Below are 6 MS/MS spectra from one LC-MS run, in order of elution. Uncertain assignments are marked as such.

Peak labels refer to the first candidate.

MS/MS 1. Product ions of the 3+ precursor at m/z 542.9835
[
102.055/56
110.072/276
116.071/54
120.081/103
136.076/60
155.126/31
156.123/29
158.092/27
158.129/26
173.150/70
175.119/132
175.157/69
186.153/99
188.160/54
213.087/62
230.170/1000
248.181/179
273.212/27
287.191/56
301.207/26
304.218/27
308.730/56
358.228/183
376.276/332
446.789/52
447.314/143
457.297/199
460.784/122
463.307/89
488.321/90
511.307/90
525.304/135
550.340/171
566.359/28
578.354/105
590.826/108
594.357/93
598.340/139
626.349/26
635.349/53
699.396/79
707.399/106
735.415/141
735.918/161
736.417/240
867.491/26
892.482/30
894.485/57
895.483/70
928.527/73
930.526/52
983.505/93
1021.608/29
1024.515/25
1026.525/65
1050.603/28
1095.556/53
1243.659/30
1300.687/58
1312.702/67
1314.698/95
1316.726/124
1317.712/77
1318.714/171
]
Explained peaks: 376.28 is y1 +K(+229.16); 447.31 is y2 +A; 578.35 is y3 +M; 707.40 is y4 +E; 983.51 is y6 +FE; 287.19 is b1 +(+229.16)-G; 460.78 is b4^2+ +K(+229.16)FE; 525.30 is b5^2+ +E; 590.83 is b6^2+ +M; 626.35 is b7^2+ +A; 102.06 is E immonium; 120.08 is F immonium; 230.17 is whole tag
Peptide matches:
  (+229.16)-GK(+229.16)FEEMAK(+229.16) | 99%

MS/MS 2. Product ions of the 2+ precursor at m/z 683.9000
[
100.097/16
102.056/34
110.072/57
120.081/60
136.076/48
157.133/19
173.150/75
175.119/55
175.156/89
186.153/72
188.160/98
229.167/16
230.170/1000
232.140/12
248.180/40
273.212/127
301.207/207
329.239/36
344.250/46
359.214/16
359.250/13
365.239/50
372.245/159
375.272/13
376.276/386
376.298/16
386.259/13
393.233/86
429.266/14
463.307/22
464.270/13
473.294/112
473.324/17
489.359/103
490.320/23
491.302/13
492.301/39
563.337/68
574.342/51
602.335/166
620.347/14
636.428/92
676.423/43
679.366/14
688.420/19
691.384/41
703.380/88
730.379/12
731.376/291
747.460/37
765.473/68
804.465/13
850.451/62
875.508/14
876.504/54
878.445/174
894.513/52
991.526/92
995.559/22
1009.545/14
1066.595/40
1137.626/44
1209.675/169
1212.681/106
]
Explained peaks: 376.28 is y1 +K(+229.16); 489.36 is y2 +I; 636.43 is y3 +F; 765.47 is y4 +E; 894.51 is y5 +E; 995.56 is y6 +T; 1066.60 is y7 +A; 301.21 is b1 +(+229.16)-A; 372.25 is b2 +A; 473.29 is b3 +T; 602.34 is b4 +E; 731.38 is b5 +E; 878.45 is b6 +F; 991.53 is b7 +I; 359.25 is y1-NH3; 747.46 is y4-H2O; 876.50 is y5-H2O; 273.21 is a1; 344.25 is a2; 574.34 is a4; 703.38 is a5; 850.45 is a6; 102.06 is E immonium; 120.08 is F immonium; 230.17 is whole tag
Peptide matches:
  (+229.16)-AATEEFIK(+229.16) | 99%

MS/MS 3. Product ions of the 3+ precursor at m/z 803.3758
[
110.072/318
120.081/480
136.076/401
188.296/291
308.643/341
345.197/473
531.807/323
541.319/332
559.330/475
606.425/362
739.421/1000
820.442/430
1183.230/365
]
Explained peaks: 739.42 is y6; 345.20 is b1 +(+229.16)-D; 559.33 is b3 +IT; 820.44 is b5 +FN; 541.32 is b3-H2O; 110.07 is H immonium; 120.08 is F immonium; 136.08 is Y immonium
Peptide matches:
  (+229.16)-DITFNPEDDDYDHQLSVR | 60%
  other | 40%

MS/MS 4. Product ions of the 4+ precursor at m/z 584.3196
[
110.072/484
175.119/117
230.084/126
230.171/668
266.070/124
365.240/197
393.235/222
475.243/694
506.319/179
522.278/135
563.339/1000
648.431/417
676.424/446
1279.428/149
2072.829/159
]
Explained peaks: 175.12 is y1 +R; 475.24 is y3 +HY; 393.24 is b1 +(+229.16)-Y; 506.32 is b2 +L; 563.34 is b3 +G; 676.42 is b4 +L; 365.24 is a1; 648.43 is a4; 110.07 is H immonium; 230.17 is whole tag
Peptide matches:
  (+229.16)-YLGLPSEGPFK(+229.16)PDHYR | 90%

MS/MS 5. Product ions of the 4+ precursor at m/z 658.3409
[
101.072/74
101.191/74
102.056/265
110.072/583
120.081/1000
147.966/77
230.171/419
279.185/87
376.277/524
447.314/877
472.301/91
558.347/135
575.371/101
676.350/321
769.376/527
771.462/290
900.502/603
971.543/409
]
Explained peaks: 376.28 is y1 +K(+229.16); 447.31 is y2 +A; 575.37 is y3 +Q; 472.30 is b2 +(+229.16)-IE; 771.46 is b4 +WL; 900.50 is b5 +E; 971.54 is b6 +A; 676.35 is b9^2+ +HQD; 769.38 is b11^2+ +AD; 558.35 is y3-NH3; 101.07 is Q immonium; 102.06 is E immonium; 110.07 is H immonium; 120.08 is F immonium; 230.17 is whole tag
Peptide matches:
  (+229.16)-IEWLEAHQDADLEEFQAK(+229.16) | 99%

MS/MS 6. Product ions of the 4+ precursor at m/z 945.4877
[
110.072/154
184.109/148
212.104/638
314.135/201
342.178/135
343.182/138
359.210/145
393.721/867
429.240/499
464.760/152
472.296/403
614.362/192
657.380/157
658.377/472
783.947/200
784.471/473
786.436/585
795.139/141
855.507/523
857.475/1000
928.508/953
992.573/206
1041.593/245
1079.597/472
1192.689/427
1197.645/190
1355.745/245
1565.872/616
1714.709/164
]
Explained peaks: 614.36 is y6; 784.47 is y8 +AV; 855.51 is y9 +A; 992.57 is y10 +H; 1079.60 is y11 +S; 1192.69 is y12 +L; 1355.75 is y13 +Y; 1565.87 is y15 +PL; 359.21 is b1 +(+229.16)-E; 472.30 is b2 +L; 658.38 is b3 +W; 786.44 is b4 +Q; 857.48 is b5 +A; 928.51 is b6 +A; 1041.59 is b7 +L; 342.18 is y3-NH3; 1197.65 is b9-H2O; 184.11 is internal NP-CO; 212.10 is internal NP; 314.14 is internal PTD; 110.07 is H immonium
Peptide matches:
  (+229.16)-ELWQAALSSLNPNPTDSC(+57.02)PLYLSHAAVAALPSR | 90%

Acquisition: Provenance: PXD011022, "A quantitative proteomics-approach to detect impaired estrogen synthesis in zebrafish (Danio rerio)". The sample is from Danio rerio. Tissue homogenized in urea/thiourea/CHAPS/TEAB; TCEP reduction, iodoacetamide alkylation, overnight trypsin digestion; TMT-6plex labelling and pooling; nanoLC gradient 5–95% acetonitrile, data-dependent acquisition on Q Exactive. Digest: trypsin. Instrument = Q Exactive.